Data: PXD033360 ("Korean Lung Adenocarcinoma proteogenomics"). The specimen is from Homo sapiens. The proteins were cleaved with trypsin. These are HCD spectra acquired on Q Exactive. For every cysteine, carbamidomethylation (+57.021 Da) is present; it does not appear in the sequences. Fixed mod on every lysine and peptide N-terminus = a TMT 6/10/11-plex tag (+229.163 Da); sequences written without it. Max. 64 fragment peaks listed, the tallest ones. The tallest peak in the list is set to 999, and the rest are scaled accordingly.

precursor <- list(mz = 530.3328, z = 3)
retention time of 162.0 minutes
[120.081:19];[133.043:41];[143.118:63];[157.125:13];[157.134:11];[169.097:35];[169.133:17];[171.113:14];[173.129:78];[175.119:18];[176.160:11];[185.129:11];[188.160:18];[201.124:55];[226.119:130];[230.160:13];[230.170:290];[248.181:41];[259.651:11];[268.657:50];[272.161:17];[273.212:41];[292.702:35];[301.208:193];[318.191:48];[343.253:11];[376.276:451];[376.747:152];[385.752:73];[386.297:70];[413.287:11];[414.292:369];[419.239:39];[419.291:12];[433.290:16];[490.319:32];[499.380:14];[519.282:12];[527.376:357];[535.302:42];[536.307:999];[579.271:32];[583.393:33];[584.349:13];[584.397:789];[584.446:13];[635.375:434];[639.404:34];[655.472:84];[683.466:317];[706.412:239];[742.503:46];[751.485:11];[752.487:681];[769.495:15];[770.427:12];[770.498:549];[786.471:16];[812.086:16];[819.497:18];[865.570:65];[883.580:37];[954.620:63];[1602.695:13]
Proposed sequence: AILGVSLAVCK
Probability: 99%
Formula: C66[13C]8H131N15[15N]2O18S | Calculated monoisotopic mass: 1587.9788 Da | Precursor error: -1.4 ppm | Cleavages seen: 10 of 10 | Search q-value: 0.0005 | Observed mass: 1587.977 Da | Peptide ends: one end was not made by the enzyme | Residues the ladder does not order: none
Labelled peaks: C(cam) immonium at 133.043 | internal LG-CO at 143.118 | internal LA-CO at 157.134 | internal LG at 171.113 | internal SL-CO at 173.129 | internal LA at 185.129 | internal SL at 201.124 | tag ion at 230.170 | y2++ at 268.657 | internal SLA at 272.161 | a1 at 273.212 | b1 at 301.208 | y3++ at 318.191 | y1 at 376.276 | a2 at 386.297 | b2 at 414.292 | a3 at 499.380 | y2-NH3 at 519.282 | b3 at 527.376 | y2 at 536.307 | b4 at 584.397 | y3 at 635.375 | a5 at 655.472 | b5 at 683.466 | y4 at 706.412 | a6 at 742.503 | b6-H2O at 752.487 | b6 at 770.498 | y5 at 819.497 | b7-H2O at 865.570 | b7 at 883.580 | b8 at 954.620